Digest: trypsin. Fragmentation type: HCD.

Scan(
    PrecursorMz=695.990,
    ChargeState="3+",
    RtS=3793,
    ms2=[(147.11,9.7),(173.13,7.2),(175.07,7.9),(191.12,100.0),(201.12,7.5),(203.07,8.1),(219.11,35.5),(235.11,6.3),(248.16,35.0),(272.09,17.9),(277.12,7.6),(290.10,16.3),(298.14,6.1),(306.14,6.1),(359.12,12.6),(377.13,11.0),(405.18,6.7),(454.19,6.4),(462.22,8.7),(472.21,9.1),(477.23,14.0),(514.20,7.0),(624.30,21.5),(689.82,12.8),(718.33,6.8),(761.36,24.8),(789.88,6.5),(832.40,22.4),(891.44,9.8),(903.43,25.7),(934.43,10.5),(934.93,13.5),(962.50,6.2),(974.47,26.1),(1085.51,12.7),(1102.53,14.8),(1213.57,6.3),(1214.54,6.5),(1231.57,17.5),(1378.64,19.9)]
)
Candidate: AFSSDSLFEQAAAHFNDTK 99%
Formula: C92H132N24O32
Monoisotopic mass: 2084.9439 Da
Explained intensity: 88%
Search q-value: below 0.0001
Residues the ladder does not order: A1-F2, S4-D5, S6-L7, N16-D17
Fragment assignments: 147.11 is y1, 173.13 is int SL-CO, 175.07 is int SS, 191.12 is a2, 201.12 is int SL, 203.07 is int SD, 219.11 is b2, 235.11 is int FS, 248.16 is y2, 272.09 is int SSD-H2O, 277.12 is int FE, 290.10 is int SSD, 306.14 is b3, 377.13 is int SSDS, 405.18 is int FEQ, 477.23 is y4, 624.30 is y5, 689.82 is y12++, 761.36 is y6, 789.88 is y14++, 832.40 is y7, 903.43 is y8, 934.43 is y17++, 934.93 is y17++ isotope, 974.47 is y9, 1085.51 is y10-NH3, 1102.53 is y10, 1213.57 is y11-H2O, 1214.54 is y11-NH3, 1231.57 is y11, 1378.64 is y12